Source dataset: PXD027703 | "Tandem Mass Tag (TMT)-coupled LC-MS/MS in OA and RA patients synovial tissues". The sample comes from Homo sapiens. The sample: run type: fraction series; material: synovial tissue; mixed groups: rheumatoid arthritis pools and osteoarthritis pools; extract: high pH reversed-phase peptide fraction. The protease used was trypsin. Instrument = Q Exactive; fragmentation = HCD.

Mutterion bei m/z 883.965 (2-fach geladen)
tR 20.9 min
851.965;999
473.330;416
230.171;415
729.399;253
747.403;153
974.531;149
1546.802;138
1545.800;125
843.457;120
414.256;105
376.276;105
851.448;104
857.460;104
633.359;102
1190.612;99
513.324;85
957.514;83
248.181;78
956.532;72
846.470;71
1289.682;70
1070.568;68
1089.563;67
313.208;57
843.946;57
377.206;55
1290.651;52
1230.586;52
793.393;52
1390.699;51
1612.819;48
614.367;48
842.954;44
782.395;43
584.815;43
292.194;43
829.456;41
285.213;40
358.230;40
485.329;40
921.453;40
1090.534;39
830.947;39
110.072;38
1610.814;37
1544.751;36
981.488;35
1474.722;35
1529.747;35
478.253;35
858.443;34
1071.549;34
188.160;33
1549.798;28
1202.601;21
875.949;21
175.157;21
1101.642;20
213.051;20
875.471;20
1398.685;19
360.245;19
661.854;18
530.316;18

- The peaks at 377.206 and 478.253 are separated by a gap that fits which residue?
  The observed gap, 101.047, agrees with the residue mass of threonine (T), 101.048.

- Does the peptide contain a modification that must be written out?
  Yes. To report: a TMT 6/10/11-plex tag on the N-terminus, oxidation on M1, carbamidomethylation on C9 and a TMT 6/10/11-plex tag on K11.

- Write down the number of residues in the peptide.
  11 residues in total.

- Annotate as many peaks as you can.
    376.276 y1 +K[+229.1629]
  473.330 y2 +P
  633.359 y3 +C[+57.0215]
  747.403 y4 +N
  846.470 y5 +V
  974.531 y6 +Q
  1089.563 y7 +D
  1190.612 y8 +T
  1289.682 y9 +V
  377.206 b1 +[+229.1629]-M[+15.9949]
  478.253 b2 +T
  793.393 b5 +VTD
  921.453 b6 +Q
  1071.549 y7-H2O
  414.256 b2-CH4SO
  513.324 b3-CH4SO
  729.399 b5-CH4SO
  857.460 b6-CH4SO
  956.532 b7-CH4SO
  1070.568 b8-CH4SO
  851.965 precursor-CH4SO++
  230.171 cleaved tag

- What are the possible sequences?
  [+229.1629]-M[+15.9949]TVTDQVNC[+57.0215]PK[+229.1629] - 99%

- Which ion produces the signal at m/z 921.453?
  That's b6 at m/z 921.453, in other words the first 6 residues (MTVTDQ), charge 1+.

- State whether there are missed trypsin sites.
  None present.

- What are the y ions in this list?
  y1, y2, y3, y4, y5, y6, y7, y8 and y9.